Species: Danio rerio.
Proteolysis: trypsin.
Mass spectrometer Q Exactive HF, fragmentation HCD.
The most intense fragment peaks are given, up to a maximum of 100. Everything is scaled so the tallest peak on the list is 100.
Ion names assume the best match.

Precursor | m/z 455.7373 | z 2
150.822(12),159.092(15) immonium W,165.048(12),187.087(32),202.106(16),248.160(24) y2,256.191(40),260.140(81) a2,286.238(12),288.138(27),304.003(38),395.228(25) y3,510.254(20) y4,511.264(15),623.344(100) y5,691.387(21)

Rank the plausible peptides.
TWLDFTK [99%]

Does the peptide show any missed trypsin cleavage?
Zero missed sites.

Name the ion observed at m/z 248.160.
m/z 248.160 = y2; the last 2 residues (TK), charge 1+.

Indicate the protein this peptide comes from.
Protein 4.1 (epb41a, A0AC58I125), residues 370 to 376.

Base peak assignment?
The peak at m/z 623.344 belongs to y5, i.e. the last 5 residues (LDFTK), charge 1+.